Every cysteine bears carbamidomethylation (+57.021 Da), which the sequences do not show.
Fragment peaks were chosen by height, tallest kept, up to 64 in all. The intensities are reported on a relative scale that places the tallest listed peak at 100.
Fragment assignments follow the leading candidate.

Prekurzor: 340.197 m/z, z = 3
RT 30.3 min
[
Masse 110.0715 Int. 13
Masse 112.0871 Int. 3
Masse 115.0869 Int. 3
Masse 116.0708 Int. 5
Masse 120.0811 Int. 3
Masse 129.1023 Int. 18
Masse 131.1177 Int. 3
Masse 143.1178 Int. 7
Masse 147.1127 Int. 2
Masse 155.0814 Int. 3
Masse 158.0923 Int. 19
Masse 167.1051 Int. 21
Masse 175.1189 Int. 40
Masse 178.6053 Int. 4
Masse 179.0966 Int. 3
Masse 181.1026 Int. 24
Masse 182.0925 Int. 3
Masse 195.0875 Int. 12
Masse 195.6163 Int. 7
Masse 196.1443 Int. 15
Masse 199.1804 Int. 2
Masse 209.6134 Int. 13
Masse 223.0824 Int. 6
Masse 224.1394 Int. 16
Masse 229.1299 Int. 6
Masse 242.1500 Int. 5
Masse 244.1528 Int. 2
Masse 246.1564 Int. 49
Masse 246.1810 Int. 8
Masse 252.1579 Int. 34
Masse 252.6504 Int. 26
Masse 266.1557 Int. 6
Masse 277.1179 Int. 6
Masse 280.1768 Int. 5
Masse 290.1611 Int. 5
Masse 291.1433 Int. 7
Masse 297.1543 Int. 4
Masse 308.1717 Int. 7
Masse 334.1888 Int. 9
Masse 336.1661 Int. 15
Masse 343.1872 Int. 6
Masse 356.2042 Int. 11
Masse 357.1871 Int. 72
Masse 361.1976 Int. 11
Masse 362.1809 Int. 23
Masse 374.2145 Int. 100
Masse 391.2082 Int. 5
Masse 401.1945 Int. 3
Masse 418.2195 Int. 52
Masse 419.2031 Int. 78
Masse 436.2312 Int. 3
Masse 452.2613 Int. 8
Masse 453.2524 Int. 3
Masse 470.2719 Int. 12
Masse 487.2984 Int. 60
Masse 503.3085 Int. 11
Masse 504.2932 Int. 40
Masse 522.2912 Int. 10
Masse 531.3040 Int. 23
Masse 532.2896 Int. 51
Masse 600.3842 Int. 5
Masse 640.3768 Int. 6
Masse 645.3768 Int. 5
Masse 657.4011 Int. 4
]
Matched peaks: 175.1189: y1 +R, 246.1564: y2 +A, 374.2145: y3 +Q, 487.2984: y4 +L, 244.1528: y4^2, 600.3842: y5 +L, 657.4011: y6 +G, 362.1809: b3 +[Gln->pyro-Glu]-QLH, 419.2031: b4 +G, 532.2896: b5 +L, 645.3768: b6 +L, 158.0923: y1-NH3, 229.1299: y2-NH3, 356.2042: y3-H2O, 357.1871: y3-NH3, 179.0966: y3-NH3^2, 470.2719: y4-NH3, 640.3768: y6-NH3, 401.1945: b4-H2O, 391.2082: a4, 504.2932: a5, 195.0875: int HG, 242.1500: int LQ, 308.1717: int LHG, 110.0715: H immonium, 112.0871: R-NH3 immonium
Assignment: [Gln->pyro-Glu]-QLHGLLQAR [secure, 99%]
Modifications: cyclisation to pyroglutamate on the N-terminus
Theoretical neutral mass: 1017.5720 Da
Intensity explained: 61%
Protein match: Multiple inositol polyphosphate phosphatase 1 (MINPP1, Q9UNW1)
Protein's organism: Homo sapiens
Order taken from the database: Q1-H3

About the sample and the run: Derived from Homo sapiens. For digestion, trypsin was used. Peptides were fragmented with HCD.